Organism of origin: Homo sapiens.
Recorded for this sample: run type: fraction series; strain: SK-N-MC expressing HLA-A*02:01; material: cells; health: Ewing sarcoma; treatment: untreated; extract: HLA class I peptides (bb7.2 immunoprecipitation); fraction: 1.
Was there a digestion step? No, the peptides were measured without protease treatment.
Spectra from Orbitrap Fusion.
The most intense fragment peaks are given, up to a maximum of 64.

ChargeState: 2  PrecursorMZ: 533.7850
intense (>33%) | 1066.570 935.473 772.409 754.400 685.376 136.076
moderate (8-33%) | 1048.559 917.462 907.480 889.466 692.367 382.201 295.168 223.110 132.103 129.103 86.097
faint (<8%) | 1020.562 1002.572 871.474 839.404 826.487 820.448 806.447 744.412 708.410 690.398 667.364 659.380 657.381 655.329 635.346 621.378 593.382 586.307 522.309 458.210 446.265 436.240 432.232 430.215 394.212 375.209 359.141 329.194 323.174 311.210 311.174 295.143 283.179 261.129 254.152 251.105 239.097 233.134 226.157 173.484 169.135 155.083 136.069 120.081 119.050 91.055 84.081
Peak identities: imm(K-NH3) (84.081), imm(L/I) (86.097), y1 (132.103), imm(Y) (136.076), int(GP) (155.083), int(SY-CO) (223.110), int(SY) (251.105), int(PGV) (254.152), y2 (295.168), int(GPGV) (311.174), b3-CH4SO (311.210), int(M(+15.99)GPG) (359.141), b3 (375.209), y3 (382.201), b4 (432.232), b6-CH4SO (522.309), b6 (586.307), b7-CH4SO (621.378), y6 (635.346), a7 (657.381), b7-H2O (667.364), b7 (685.376), y7 (692.367), b8-CH4SO (708.410), a8 (744.412), b8-H2O (754.400), b8 (772.409), y8 (839.404), b9-CH4SO (871.474), a9 (907.480), b9-H2O (917.462), b9 (935.473), precursor (1066.570)
Ranked matches: {"KVM(+15.99)GPGVSYL": "99%"}
PTMs: oxidation on M3 | Matched intensity: 84% | Backbone bonds with an ion: 7 of 9 | Source protein: SHC-transforming protein 1 (SHC1, P29353) | Location: 154-163 | Protein's organism: Homo sapiens | Precursor neutral mass: 1065.555 Da | Order not fixed by the main ion series: K1-V2, P5-G6